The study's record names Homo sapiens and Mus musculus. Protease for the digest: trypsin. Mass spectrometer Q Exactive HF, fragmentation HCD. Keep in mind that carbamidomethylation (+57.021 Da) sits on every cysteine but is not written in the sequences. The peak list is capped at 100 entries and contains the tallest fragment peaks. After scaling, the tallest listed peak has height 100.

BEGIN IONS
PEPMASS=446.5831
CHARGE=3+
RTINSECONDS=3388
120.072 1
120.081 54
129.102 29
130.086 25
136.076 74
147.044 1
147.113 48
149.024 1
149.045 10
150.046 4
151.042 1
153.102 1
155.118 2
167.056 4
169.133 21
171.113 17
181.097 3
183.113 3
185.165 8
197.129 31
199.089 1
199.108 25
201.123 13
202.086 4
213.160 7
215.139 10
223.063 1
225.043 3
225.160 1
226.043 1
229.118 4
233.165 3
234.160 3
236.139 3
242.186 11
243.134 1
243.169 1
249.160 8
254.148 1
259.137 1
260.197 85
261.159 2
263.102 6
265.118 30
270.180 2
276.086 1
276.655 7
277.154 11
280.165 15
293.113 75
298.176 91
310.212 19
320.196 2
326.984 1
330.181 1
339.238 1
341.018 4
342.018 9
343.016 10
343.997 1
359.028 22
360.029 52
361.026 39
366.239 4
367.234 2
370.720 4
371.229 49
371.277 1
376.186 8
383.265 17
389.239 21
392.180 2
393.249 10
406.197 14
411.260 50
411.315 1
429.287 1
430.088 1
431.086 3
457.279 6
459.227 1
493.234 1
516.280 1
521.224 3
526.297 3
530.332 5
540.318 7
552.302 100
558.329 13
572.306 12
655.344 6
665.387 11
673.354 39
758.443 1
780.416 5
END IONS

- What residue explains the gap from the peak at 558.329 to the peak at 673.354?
  The gap amounts to 115.025; the matching residue is aspartate (D) at residue mass 115.027.

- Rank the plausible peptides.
  TPVLFDIYEIK
Reliability: 99%
Competing matches: n/a

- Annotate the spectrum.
  120.081 is F immonium, 129.102 is y1-H2O, 130.086 is y1-NH3, 136.076 is Y immonium, 147.113 is y1, 169.133 is int PV-CO, 171.113 is a2, 181.097 is b2-H2O, 185.165 is int VL-CO, 197.129 is int PV, 199.108 is b2, 201.123 is int DI-CO, 213.160 is int VL, 215.139 is int EI-CO, 229.118 is int DI, 233.165 is int LF-CO, 242.186 is y2-H2O, 243.134 is int EI, 243.169 is y2-NH3, 249.160 is int IY-CO, 260.197 is y2, 261.159 is int LF, 263.102 is int FD, 265.118 is int YE-CO, 270.180 is a3, 276.655 is y4^2, 277.154 is int IY, 280.165 is b3-H2O, 293.113 is int YE, 298.176 is b3, 310.212 is int PVL, 371.229 is y3-H2O, 376.186 is int LFD, 383.265 is a4, 389.239 is y3, 392.180 is int DIY, 393.249 is b4-H2O, 406.197 is int IYE, 411.260 is b4, 457.279 is int PVLF, 521.224 is int DIYE, 530.332 is a5, 540.318 is b5-H2O, 552.302 is y4, 558.329 is b5, 572.306 is int PVLFD, 655.344 is b6-H2O, 665.387 is y5, 673.354 is b6, 780.416 is y6

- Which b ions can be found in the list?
  b2, b3, b4, b5 and b6.

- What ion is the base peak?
  The peak at m/z 552.302 is y4: the last 4 residues (YEIK), charge 1+.

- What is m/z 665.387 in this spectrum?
  m/z 665.387 is labelled y5, which refers to the last 5 residues (IYEIK), charge 1+.

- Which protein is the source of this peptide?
  Annexin A11 (ANXA11, P50995, Homo sapiens), residues 272 to 282.